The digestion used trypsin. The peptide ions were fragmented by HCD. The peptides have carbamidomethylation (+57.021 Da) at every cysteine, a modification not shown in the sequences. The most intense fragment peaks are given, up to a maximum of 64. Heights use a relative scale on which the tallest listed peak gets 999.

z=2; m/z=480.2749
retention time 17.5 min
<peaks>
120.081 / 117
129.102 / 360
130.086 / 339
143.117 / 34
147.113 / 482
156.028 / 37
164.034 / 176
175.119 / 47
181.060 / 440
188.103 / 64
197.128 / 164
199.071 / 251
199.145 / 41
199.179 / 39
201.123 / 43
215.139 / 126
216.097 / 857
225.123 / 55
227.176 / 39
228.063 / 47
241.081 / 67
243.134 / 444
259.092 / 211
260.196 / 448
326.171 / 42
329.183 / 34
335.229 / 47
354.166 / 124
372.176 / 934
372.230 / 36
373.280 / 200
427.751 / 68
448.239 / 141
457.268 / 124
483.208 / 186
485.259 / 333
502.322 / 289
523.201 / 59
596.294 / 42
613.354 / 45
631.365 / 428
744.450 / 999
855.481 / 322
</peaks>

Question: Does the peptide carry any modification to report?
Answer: None.

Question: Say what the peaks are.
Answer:
  129.10 y1-18
  130.09 y1-17
  147.11 y1
  188.10 a2
  199.07 b2-17
  199.18 int II-28
  215.14 int LE-28
  216.10 b2
  225.12 int LE-18
  227.18 int II
  241.08 int EE-18
  243.13 int LE
  259.09 int EE
  260.20 y2
  329.18 b3
  354.17 int LEE-18
  372.18 int LEE
  373.28 y3
  427.75 y7-18(2+)
  485.26 int LEEI
  502.32 y4
  613.35 y5-18
  631.37 y5
  744.45 y6
  855.48 y7-17

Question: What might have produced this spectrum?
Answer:
#1 SQLEEIIK [very strong, 99%]

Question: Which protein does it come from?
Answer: Universal stress protein F (uspF, P0A4P7), residues 70 to 77.

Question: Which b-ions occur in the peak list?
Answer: b2 and b3.